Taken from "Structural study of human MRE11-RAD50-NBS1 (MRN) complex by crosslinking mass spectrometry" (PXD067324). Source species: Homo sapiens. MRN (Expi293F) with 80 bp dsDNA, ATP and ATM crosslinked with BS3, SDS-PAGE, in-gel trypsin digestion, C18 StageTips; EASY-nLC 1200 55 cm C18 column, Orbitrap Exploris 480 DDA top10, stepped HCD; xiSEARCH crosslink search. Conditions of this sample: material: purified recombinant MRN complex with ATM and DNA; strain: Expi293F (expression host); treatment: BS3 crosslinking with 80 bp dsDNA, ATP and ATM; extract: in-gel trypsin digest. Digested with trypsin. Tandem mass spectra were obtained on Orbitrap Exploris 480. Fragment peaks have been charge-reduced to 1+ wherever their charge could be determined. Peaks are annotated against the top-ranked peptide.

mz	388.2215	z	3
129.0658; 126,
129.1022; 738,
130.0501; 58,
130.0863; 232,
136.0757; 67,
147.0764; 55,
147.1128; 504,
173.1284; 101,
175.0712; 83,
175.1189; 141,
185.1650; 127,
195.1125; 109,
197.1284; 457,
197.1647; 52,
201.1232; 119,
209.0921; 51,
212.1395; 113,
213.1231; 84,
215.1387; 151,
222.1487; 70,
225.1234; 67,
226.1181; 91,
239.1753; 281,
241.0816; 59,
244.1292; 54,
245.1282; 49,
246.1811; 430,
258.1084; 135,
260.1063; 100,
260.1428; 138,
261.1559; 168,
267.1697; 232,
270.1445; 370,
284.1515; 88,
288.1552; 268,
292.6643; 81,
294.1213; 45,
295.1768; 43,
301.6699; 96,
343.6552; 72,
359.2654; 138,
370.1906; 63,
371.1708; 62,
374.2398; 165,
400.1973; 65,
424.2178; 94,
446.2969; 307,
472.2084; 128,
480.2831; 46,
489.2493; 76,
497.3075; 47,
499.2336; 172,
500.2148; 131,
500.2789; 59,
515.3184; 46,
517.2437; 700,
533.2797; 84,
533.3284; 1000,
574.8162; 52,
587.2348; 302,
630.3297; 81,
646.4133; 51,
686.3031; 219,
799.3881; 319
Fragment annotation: 147.1128 (y1) | 246.1811 (y2) | 359.2654 (y3) | 446.2969 (y4) | 533.3284 (y5) | 267.1697 (y5(2+)) | 646.4133 (y6) | 260.1428 (b2) | 517.2437 (b4) | 630.3297 (b5) | 129.1022 (y1-H2O) | 130.0863 (y1-NH3) | 215.1387 (y4-NH3(2+)) | 515.3184 (y5-H2O) | 370.1906 (b3-H2O) | 371.1708 (b3-NH3) | 499.2336 (b4-H2O) | 500.2148 (b4-NH3) | 489.2493 (a4) | 147.0764 (int. SS-CO) | 173.1284 (int. IS-CO) | 175.0712 (int. SS) | 201.1232 (int. IS) | 258.1084 (int. QE) | 260.1063 (int. MQ) | 270.1445 (int. ISS-H2O) | 288.1552 (int. ISS)
Candidate peptides:
1. KMQEISSLVK - very strong
Chemical formula: C50H91N13O16S | Theoretical neutral mass: 1161.6427 Da | Bond coverage: 7 of 9 | From protein: Serine-protein kinase ATM (ATM, Q13315) | Residues: 93-102 | Taxon: Homo sapiens | Neutral mass: 1161.643 Da